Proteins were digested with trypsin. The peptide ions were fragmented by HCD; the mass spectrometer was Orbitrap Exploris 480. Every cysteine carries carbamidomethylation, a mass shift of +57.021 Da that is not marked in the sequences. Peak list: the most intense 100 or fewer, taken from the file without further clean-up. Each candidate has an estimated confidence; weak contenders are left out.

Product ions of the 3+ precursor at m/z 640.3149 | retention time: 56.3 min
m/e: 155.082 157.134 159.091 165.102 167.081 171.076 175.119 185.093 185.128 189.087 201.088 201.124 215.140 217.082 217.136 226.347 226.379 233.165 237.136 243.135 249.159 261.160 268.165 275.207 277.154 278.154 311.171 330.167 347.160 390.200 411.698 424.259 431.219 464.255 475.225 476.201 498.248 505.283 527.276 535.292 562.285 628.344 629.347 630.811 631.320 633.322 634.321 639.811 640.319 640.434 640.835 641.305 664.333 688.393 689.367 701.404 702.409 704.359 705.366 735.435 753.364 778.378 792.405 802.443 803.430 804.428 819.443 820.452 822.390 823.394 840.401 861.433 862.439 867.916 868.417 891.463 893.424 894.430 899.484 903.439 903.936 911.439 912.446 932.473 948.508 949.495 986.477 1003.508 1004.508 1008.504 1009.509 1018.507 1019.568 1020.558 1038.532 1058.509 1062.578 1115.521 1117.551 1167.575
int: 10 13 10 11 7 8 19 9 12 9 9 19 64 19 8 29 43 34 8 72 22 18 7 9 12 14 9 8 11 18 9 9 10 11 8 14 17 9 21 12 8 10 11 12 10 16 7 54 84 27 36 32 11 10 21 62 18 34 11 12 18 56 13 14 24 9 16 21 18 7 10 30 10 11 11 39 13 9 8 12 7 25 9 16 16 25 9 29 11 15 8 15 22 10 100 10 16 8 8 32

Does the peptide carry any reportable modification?
No modifications to list.

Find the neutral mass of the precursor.
Computed: 1917.923 Da. Method: (m/z − 1.00728) × 3.

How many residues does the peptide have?
A total of 17 residues.

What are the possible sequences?
VHFNPTGSAFCPVNLMK
Posterior probability: 99%

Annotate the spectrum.
640.319  parent 3+
701.404  y6
861.433  y7
911.439  b9
702.409  y6 isotope
753.364  b7
822.390  b8-H2O
498.248  b4
1008.504  y8
278.154  y2
893.424  b9-H2O
1058.509  b10
862.439  y7 isotope
840.401  b8
431.219  y7 2+
912.446  b9 isotope
411.698  b8-H2O 2+
505.283  y4
894.430  b9-H2O isotope
237.136  b2
1009.509  y8 isotope
823.394  b8-H2O isotope

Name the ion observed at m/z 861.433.
That's y7 at m/z 861.433, in other words the last 7 residues (CPVNLMK), charge 1+.

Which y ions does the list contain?
y2, y4, y6, y7 and y8.